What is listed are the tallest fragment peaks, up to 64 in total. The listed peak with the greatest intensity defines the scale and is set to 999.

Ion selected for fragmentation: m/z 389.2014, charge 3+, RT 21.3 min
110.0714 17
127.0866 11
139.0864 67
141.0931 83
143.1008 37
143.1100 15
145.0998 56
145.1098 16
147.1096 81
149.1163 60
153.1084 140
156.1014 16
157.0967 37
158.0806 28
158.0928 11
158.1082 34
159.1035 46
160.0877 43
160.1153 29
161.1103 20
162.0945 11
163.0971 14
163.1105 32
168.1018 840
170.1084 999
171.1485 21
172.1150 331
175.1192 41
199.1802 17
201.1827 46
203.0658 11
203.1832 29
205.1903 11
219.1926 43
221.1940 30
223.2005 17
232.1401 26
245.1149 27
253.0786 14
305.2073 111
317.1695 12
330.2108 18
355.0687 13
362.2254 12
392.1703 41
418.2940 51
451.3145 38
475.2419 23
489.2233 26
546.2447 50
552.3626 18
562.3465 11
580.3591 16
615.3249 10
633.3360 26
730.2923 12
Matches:
1) [+304.2054]-LSDGPC[+57.0215]GR - 90%
Modified residues: an iTRAQ 8-plex tag on the N-terminus and carbamidomethylation on C6
Calculated monoisotopic mass: 1164.5864 Da
Backbone bonds with an ion: 6 of 7
Protein: Kazal-type proteinase inhibitor (Q673H2)
Protein positions: 210-217
Species: Penaeus vannamei
Residues the ladder does not order: S2-D3
Matched peaks:
y1-NH3: 158.0928
y1: 175.1192
y2: 232.1401
y4 2+: 245.1149
y3: 392.1703
b1: 418.2940
y4: 489.2233
y5: 546.2447
y7-H2O: 730.2923

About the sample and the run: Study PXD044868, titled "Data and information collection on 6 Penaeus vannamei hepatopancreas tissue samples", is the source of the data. The sample is from Penaeus vannamei. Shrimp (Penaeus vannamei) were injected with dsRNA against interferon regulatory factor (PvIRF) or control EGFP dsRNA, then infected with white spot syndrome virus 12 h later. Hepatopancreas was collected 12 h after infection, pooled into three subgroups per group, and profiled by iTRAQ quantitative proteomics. Protease used: trypsin. MS used: Q Exactive HF.